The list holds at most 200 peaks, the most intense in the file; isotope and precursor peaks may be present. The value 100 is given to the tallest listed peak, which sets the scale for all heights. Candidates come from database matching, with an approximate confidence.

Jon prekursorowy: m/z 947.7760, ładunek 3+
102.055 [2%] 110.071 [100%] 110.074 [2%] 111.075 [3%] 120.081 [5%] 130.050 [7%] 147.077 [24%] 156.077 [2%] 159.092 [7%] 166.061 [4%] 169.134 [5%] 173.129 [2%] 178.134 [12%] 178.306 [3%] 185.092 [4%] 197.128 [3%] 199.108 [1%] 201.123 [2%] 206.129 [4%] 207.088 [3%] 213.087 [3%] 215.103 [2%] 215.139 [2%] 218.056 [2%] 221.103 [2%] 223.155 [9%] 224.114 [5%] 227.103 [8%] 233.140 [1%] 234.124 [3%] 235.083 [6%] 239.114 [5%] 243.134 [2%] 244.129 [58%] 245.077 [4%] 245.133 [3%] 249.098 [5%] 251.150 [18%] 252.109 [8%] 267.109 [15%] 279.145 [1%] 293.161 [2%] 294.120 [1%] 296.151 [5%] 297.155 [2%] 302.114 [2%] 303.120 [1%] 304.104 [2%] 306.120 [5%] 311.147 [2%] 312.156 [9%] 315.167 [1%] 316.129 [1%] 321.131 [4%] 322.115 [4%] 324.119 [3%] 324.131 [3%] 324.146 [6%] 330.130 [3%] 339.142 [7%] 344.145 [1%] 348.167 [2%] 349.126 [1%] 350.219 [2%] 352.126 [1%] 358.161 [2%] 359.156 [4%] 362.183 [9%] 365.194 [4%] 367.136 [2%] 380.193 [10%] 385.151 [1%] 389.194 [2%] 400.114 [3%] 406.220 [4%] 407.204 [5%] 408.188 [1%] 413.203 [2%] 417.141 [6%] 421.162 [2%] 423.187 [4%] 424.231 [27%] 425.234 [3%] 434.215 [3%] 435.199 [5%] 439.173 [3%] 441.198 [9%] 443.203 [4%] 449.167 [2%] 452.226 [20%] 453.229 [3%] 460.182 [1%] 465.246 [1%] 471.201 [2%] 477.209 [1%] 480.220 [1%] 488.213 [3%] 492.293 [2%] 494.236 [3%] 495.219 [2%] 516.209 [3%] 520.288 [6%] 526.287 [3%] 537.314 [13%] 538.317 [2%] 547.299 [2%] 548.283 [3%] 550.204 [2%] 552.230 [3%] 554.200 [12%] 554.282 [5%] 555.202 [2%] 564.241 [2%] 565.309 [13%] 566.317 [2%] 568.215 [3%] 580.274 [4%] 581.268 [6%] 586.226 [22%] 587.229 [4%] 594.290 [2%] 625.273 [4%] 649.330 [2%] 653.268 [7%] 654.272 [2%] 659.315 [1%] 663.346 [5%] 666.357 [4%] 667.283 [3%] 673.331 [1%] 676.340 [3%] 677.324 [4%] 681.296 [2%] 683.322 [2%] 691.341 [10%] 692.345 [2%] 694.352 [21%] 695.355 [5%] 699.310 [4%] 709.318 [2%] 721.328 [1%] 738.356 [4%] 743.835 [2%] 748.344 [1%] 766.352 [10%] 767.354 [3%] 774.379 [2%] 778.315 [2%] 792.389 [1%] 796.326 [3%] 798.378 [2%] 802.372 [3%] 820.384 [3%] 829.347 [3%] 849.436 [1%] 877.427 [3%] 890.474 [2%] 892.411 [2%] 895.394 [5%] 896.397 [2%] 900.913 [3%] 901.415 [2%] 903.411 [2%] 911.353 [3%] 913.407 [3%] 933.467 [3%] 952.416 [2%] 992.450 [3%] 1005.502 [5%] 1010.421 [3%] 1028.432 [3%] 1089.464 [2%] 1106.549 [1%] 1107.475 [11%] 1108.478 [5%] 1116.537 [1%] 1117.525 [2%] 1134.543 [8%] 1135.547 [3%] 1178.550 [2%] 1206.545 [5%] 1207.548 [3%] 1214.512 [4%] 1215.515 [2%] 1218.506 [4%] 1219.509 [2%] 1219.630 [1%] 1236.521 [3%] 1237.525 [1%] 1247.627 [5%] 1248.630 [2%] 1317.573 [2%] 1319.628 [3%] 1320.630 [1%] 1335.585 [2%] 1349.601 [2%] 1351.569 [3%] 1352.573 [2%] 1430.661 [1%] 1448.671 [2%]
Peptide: LSNHLEPVDELHWDDVIHEGFDPQ [90%]
Mass error: +0.7 ppm
Share of listed intensity explained: 66%
Cleavages seen: 14 of 23
Measured neutral mass: 2840.306 Da
Cleavage: one end was not made by the enzyme
Residues whose order the peaks leave open: L1-S2, P7-V8, H12-D15, V16-I17, H18-F21
Fragment ions:
- 110.071: Imm-H
- 244.129: y2
- 424.231: a4
- 147.077: y1
- 694.352: b6
- 452.226: b4
- 251.150: int HL
- 267.109: int HE
- 565.309: b5
- 537.314: a5
- 554.200: int HWDD
- 380.193: int HLE
- 691.341: int PVDELH
- 441.198: int EPVD
- 312.156: int PVD
- 362.183: int HLE-H2O
- 223.155: int HL-CO
- 227.103: y2-NH3
- 252.109: int NH
- 1134.543: b10
- 339.142: int SNH
- 130.050: y1-NH3
- 159.092: Imm-W
- 417.141: int WDD
- 324.146: int HW
- 224.114: int NH-CO
- 169.134: int PV-CO
- 120.081: Imm-F
- 1005.502: b9
- 1247.627: b11
- 554.282: int PVDEL
- 435.199: b4-NH3
- 306.120: int HEG-H2O
- 695.355: b6 iso1
- 239.114: int HE-CO
- 296.151: int HW-CO
- 249.098: int HE-H2O
- 321.131: int SNH-H2O
- 365.194: int NHL
- 677.324: b6-NH3
- 359.156: y3
- 245.077: int DE
- 666.357: a6
- 185.092: int DP-CO
- 197.128: int PV
- 245.133: y2 iso1
- 516.209: int WDDV
- 439.173: int HWD
- 829.347: y7
- 425.234: a4 iso1
- 324.131: int HEG
- 330.130: int DDV
- 434.215: b4-H2O
- 488.213: y4-H2O
- 548.283: b5-NH3
- 494.236: int NHLE
- 900.913: b15++
- 213.087: int DP
- 111.075: Imm-H iso1
- 453.229: b4 iso1
- 676.340: b6-H2O
- 1135.547: b10 iso1
- 471.201: int HEGF
- 495.219: int DELH
- 1248.630: b11 iso1
- 243.134: int LE
- 358.161: int DEL
- 901.415: b15++ iso1
- 566.317: b5 iso1
- 215.103: int VD
- 692.345: int PVDELH iso1
- 215.139: int LE-CO
- 297.155: int HW-CO iso1
- 538.317: a5 iso1
- 173.129: a2
- 102.055: Imm-E
- 1117.525: b10-NH3
- 555.202: int HWDD iso1
- 350.219: int VIH
- 201.123: b2
- 547.299: b5-H2O
- 449.167: int EGFD
- 302.114: int WD
- 774.379: b7-NH3
- 890.474: b8
- 344.145: int VDE
- 465.246: int DVIH
- 315.167: b3
- 1219.630: a11
- 1116.537: b10-H2O
- 1106.549: a10

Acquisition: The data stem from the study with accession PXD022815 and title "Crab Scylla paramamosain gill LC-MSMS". Sample origin: Scylla paramamosain. Peptides were generated by digestion with trypsin. Mass spectrometer Orbitrap Fusion Lumos, fragmentation HCD.